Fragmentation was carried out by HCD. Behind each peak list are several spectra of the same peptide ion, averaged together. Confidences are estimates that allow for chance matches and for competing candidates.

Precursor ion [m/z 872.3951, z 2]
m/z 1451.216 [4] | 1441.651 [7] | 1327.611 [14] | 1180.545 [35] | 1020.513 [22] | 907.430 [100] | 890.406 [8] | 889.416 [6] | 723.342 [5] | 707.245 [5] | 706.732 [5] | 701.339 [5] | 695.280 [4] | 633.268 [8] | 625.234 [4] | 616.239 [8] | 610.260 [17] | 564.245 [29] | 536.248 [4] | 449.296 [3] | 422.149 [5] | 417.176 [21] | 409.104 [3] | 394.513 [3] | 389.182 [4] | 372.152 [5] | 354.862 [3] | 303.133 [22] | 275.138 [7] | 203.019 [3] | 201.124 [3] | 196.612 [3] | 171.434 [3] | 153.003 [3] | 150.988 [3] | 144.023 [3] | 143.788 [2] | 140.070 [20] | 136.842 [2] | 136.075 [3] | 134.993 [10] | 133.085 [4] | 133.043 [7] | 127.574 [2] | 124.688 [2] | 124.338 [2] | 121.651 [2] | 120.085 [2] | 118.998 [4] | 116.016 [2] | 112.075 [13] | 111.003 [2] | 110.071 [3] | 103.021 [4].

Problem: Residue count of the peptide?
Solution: A total of 14 residues.

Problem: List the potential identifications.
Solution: [+42.0106]-PYNFC[+57.0215]LPSLSC[+57.0215]RTS [0.99]

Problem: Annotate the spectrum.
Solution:
a1 112.08
imm. C(cam) 133.04
imm. Y 136.08
b1 140.07
internal-SL 201.12
a2 275.14
b2 303.13
a3 389.18
b3 417.18
internal-NFC[+57.0215] 422.15
a4 536.25
b4 564.25
y5 610.26
internal-PSLSC[+57.0215]R 701.34
b5-NH3 707.25
y6 723.34
y8-H2O 889.42
y8-NH3 890.41
y8 907.43
y9 1020.51
y10 1180.55
y11 1327.61
y12 1441.65

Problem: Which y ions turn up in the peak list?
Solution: y5, y6, y8, y9, y10, y11 and y12.

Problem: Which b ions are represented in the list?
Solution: b1, b2, b3 and b4.